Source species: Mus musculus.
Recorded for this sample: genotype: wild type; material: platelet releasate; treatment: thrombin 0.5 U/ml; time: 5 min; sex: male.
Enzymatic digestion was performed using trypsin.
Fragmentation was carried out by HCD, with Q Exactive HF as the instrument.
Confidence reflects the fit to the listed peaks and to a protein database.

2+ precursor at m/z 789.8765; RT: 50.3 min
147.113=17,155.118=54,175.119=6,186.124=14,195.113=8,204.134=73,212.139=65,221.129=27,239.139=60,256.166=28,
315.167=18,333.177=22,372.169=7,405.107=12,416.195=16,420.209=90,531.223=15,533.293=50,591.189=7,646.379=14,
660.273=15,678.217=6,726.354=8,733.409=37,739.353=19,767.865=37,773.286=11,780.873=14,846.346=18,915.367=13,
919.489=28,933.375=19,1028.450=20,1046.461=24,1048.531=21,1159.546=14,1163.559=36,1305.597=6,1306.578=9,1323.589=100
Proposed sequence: (+26)-TKC(cam)DEWSIISEGK, probability 70%; alternatively something unlisted, probability 30%
Fragment annotation: {"y1": 147.113, "y2-H2O": 186.124, "y2": 204.134, "b2-NH3": 239.139, "b2": 256.166, "y3-H2O": 315.167, "y3": 333.177, "internal C(cam)DE": 405.107, "b3": 416.195, "y4": 420.209, "b4": 531.223, "y5": 533.293, "internal C(cam)DEW": 591.189, "y6": 646.379, "y7": 733.409, "precursor-H2O²⁺": 780.873, "b6": 846.346, "b7-H2O": 915.367, "y8": 919.489, "b7": 933.375, "b8-H2O": 1028.450, "b8": 1046.461, "y9": 1048.531, "b9": 1159.546, "y10": 1163.559, "y11": 1323.589}